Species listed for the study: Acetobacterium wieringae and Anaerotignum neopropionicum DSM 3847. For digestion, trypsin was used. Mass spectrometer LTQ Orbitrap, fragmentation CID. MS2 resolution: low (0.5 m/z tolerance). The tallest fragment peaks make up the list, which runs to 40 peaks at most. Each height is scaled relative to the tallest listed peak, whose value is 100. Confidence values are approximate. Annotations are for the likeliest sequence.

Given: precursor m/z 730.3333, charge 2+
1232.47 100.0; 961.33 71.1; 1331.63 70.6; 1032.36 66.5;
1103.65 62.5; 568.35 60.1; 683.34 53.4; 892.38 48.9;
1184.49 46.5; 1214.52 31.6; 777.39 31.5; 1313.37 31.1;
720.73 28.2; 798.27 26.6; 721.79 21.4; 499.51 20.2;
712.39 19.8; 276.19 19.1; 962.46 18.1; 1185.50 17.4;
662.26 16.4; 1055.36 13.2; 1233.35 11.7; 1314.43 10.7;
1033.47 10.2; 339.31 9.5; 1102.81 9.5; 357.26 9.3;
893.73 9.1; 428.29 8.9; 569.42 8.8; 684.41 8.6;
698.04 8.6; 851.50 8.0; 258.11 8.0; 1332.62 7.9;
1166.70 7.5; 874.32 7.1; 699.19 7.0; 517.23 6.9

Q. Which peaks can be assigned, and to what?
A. y2 = 276.19, y4 = 568.35, y5 = 683.34, y6 = 798.27, y7 = 961.33, y8 = 1032.36, y9 = 1103.65, y10 = 1232.47, y11 = 1331.63, b3 = 357.26, b4 = 428.29, b5 = 499.51, b6 = 662.26, b7 = 777.39, b8 = 892.38, b9 = 1055.36, b10 = 1184.49, b11 = 1313.37, y2-H2O = 258.11, b3-H2O = 339.31, b8-H2O = 874.32, b10-H2O = 1166.70, y4 isotope = 569.42, y5 isotope = 684.41, y7 isotope = 962.46, y8 isotope = 1033.47, b10 isotope = 1185.50, y10 isotope = 1233.35, b11 isotope = 1314.43, y11 isotope = 1332.62

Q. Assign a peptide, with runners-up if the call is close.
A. KVEAAYDDYEEK (0.99)

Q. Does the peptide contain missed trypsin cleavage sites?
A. 1 (after K1).

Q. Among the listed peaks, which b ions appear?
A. b3, b4, b5, b6, b7, b8, b9, b10 and b11.

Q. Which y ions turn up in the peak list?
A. y2, y4, y5, y6, y7, y8, y9, y10 and y11.